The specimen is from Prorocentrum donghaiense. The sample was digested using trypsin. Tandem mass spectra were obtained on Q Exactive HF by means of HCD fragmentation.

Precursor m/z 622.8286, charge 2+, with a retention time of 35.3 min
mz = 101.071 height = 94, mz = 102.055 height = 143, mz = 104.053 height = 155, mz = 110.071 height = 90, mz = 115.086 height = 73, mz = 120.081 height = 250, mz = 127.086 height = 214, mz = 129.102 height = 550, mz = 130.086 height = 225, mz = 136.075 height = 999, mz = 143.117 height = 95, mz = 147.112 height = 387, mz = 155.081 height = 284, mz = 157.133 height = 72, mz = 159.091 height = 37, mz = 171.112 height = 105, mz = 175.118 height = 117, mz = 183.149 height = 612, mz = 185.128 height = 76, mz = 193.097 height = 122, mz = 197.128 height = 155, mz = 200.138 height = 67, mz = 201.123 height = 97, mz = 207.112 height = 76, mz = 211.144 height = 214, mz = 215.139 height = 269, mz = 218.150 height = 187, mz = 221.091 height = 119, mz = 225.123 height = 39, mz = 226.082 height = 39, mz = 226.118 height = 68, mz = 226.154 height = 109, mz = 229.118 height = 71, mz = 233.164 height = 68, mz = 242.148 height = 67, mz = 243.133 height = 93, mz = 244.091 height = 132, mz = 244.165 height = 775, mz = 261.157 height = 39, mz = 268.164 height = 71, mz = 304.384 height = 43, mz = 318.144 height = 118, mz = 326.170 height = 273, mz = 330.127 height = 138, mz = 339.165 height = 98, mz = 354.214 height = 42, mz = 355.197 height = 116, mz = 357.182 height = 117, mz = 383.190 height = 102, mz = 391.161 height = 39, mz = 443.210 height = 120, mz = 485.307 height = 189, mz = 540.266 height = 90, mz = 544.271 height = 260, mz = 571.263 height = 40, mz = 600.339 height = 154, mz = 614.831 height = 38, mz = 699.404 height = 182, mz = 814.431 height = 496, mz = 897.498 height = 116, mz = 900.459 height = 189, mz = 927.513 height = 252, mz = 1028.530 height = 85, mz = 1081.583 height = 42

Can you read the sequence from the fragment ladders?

The precursor ion at m/z 622.8286 carries charge 2+, so its neutral mass is 1243.643 Da.

y ions: C-terminus first, starting mass water plus a proton (19.018):
y1 147.112: +128.094 = K
y2 244.165: +97.053 = P
y4 485.307: +241.142 = a gap, perhaps L/I + Q
y5 600.339: +115.032 = D
y6 699.404: +99.065 = V
y7 814.431: +115.027 = D
y8 927.513: +113.082 = L/I
y10 1081.583: +154.070 = a gap, perhaps G + P
Between the last y ion and the whole peptide (MH+): 163.07 = Y

Take a proton (1.007) as the start and read the b series from the N-terminus:
b2 221.091: +220.084 = a gap, perhaps G + Y
b3 318.144: +97.053 = P

From b 221.091, y 1081.583 and the neutral mass: 57.02 = G

These singly charged ions give only part of the sequence: YGPLDVD<241.142>PK. Read L as L or I.

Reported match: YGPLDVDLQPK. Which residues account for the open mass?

LQ accounts for the 241.142 gap (calc. 241.143).
The whole peptide comes to 1243.645 Da, against 1243.643 measured.

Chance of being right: 0.99
Marked peaks: Y immonium (136.08); y2 (244.17); y1-H2O (129.10); y7 (814.43); y1 (147.11); int. PLD (326.17); y8 (927.51); y1-NH3 (130.09); y4 (485.31); y6 (699.40); y5 (600.34); int. DVD (330.13); a2 (193.10); int. LDVD (443.21); b2 (221.09); b3 (318.14); y3-NH3 (355.20); y2-H2O (226.15); int. GPLD (383.19); Q immonium (101.07); int. PLDVD (540.27); int. GPL (268.16); y3-H2O (354.21); y10 (1081.58)